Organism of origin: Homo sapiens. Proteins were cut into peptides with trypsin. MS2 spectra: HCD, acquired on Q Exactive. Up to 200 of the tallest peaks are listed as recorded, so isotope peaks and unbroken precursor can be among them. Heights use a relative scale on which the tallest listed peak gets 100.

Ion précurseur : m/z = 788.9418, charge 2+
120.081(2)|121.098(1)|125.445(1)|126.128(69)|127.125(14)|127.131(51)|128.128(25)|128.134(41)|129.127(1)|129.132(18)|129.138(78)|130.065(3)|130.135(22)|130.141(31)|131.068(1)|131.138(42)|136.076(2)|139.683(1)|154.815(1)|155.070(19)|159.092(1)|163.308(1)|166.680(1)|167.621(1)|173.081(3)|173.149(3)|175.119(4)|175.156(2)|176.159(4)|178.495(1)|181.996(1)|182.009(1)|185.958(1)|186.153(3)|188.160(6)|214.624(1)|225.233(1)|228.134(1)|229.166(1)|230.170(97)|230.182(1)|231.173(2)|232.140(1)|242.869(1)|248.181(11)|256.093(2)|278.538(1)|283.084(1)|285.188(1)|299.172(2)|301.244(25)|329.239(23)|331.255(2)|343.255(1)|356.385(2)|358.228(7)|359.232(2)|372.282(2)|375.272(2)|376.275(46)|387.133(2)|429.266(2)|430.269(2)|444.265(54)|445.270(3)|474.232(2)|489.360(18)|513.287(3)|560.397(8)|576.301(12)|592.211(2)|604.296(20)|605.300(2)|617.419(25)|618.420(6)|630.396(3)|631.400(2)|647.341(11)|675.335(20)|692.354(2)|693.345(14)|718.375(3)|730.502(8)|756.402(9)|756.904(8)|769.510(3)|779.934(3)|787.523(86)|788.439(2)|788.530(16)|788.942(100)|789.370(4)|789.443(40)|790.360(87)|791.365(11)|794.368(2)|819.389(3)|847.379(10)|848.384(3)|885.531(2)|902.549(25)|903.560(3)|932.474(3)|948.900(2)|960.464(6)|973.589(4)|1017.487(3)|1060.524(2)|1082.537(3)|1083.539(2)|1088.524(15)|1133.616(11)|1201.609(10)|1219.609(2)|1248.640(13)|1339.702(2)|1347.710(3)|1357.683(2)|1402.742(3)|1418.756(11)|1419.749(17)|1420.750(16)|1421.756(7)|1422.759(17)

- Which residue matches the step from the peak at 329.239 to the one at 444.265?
  Gap of 115.026 observed, consistent with residue mass 115.027 for aspartate (D).

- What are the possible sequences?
  1) (+229.16)-VDC(+57.02)AN(+0.98)GIGALK(+229.16) | 0.95

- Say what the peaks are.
  reporter = 126.128 | reporter = 127.125 | reporter = 127.131 | reporter = 128.128 | reporter = 128.134 | reporter = 129.127 | reporter = 129.132 | reporter = 129.138 | reporter = 130.135 | reporter = 130.141 | reporter = 131.138 | internal GIG = 228.134 | intact tag = 230.170 | intact tag iso1 = 231.173 | internal GIGA = 299.172 | a1 = 301.244 | b1 = 329.239 | y1 = 376.275 | b2 = 444.265 | b2 iso1 = 445.270 | y2 = 489.360 | y3 = 560.397 | a3 = 576.301 | b3 = 604.296 | b3 iso1 = 605.300 | y4 = 617.419 | y4 iso1 = 618.420 | a4 = 647.341 | b4 = 675.335 | y5 = 730.502 | prec-H2O 2+ = 779.934 | prec 2+ = 788.942 | prec 2+ iso1 = 789.443 | a6 = 819.389 | b6 = 847.379 | b6 iso1 = 848.384 | y7-NH3 = 885.531 | y7 = 902.549 | y7 iso1 = 903.560 | a7 = 932.474 | b7 = 960.464 | y8 = 973.589 | b8 = 1017.487 | a9 = 1060.524 | b9 = 1088.524 | y9 = 1133.616 | b10 = 1201.609 | y10 = 1248.640

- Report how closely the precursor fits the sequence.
  A theoretical m/z of 788.9421 puts the error at -0.4 ppm.

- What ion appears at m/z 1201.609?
  The signal at m/z 1201.609 is annotated b10: the first 10 residues (VDCANGIGAL), charge 1+.

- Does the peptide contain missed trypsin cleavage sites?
  None.

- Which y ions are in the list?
  y1, y2, y3, y4, y5, y7, y8, y9 and y10.